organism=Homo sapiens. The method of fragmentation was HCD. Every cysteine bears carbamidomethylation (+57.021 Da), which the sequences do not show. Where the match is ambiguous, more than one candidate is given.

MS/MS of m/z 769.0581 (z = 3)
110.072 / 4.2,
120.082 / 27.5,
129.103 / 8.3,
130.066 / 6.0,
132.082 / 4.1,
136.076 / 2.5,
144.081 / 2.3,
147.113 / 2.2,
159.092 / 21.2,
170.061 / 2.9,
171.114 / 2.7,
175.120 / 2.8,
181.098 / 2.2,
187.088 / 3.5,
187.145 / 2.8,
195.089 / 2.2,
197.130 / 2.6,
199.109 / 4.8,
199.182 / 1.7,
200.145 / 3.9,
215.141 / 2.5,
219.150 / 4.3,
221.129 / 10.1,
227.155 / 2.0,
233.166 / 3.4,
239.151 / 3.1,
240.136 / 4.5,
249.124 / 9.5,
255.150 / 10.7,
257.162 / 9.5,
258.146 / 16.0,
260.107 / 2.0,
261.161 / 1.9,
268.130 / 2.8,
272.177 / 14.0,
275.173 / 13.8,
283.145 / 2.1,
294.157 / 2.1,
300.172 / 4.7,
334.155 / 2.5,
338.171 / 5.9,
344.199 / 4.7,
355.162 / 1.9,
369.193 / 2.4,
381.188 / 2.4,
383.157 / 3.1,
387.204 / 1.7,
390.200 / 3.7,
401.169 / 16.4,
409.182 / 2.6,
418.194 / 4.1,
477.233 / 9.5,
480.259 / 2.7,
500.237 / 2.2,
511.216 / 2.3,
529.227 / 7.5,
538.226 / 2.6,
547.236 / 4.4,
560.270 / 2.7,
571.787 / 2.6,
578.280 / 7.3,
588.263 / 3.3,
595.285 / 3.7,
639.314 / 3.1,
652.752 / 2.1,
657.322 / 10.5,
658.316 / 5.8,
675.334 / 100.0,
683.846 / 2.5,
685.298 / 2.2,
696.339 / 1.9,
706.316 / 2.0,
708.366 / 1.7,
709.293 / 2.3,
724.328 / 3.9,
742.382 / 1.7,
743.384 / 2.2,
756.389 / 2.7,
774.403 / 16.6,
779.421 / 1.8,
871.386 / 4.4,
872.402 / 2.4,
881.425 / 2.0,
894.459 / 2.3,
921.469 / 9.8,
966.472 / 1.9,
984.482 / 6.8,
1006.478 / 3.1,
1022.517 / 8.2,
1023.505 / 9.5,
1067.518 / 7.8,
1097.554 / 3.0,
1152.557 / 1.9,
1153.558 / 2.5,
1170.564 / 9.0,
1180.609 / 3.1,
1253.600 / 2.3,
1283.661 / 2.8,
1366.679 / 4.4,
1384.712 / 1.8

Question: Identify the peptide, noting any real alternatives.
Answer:
- WLSVGHVDEFLTFVPTSDQK [secure, 99%]

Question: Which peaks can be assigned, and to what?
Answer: 110.072 [imm(H)]; 120.082 [imm(F)]; 129.103 [y1-18]; 147.113 [y1]; 159.092 [imm(W)]; 171.114 [int PT-28]; 181.098 [int PT-18]; 187.088 [y3-17^2]; 187.145 [int LT-28]; 195.089 [int GH]; 197.130 [int VP]; 199.109 [int PT]; 215.141 [int LT]; 221.129 [int TF-28]; 233.166 [int FL-28]; 249.124 [int TF]; 257.162 [y2-18]; 258.146 [y2-17]; 261.161 [int FL]; 272.177 [a2]; 275.173 [y2]; 294.157 [int VGH]; 300.172 [b2]; 338.171 [y6^2]; 344.199 [int FVP]; 369.193 [b3-18]; 381.188 [int SVGH]; 387.204 [b3]; 390.200 [y3]; 401.169 [int PTSD]; 409.182 [int GHVD]; 477.233 [y4]; 529.227 [int PTSDQ]; 560.270 [y5-18]; 578.280 [y5]; 657.322 [y6-18]; 675.334 [y6]; 683.846 [b12-18^2]; 756.389 [y7-18]; 774.403 [y7]; 779.421 [b7]; 894.459 [b8]; 921.469 [y8]; 1022.517 [y9]; 1152.557 [b10-18]; 1153.558 [b10-18 isotope]; 1170.564 [b10]; 1366.679 [b12-18]

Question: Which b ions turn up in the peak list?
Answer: b2, b3, b7, b8 and b10.

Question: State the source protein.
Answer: Protein-arginine deiminase type-1 (PADI1, Q9ULC6), residues 467 to 486.